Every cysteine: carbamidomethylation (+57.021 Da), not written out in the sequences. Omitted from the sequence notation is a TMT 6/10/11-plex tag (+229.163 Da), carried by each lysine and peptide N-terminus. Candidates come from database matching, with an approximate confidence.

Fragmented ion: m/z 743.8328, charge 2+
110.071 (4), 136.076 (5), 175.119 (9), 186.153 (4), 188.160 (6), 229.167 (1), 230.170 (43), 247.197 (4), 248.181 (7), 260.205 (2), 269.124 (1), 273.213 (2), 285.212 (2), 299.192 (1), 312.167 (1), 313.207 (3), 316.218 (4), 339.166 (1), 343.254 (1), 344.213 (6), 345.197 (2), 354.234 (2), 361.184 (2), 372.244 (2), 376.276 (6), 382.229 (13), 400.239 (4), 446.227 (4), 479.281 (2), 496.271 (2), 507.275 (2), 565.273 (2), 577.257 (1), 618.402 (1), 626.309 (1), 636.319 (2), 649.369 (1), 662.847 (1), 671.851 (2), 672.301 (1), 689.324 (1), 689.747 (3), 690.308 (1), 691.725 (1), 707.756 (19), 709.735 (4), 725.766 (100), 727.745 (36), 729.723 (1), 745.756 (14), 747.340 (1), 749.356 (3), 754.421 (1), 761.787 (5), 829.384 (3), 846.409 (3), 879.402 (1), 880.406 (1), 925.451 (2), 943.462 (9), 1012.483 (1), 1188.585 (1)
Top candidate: M[Oxidation]S[Phospho]PPPSGFGER (90%)
PTMs: oxidation on M1 and phosphorylation on S2 | Precursor mass error: -1.1 ppm | Matched intensity: 22% | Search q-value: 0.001 | Source protein: Isoform 2 of Ribonucleoprotein PTB-binding 1 (RAVER1, Q8IY67-2) | Organism: Homo sapiens | Stretches of unproven order: M1-S2, P5-S6, G7-F8, G9-E10
Peak assignments: y1 (175.119), y3 (361.184), y5 (565.273), y7 (749.356), y8 (846.409), y9 (943.462), y8-NH3 (829.384), y9-H2O (925.451), y10-H3PO4 (1012.483), b2-H3PO4 (446.227), b3-CH4SO (577.257), intact tag (230.170)

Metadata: Sample source (organism): Homo sapiens. The peptides result from digestion with trypsin. Spectra from Orbitrap Fusion Lumos, fragmentation method HCD.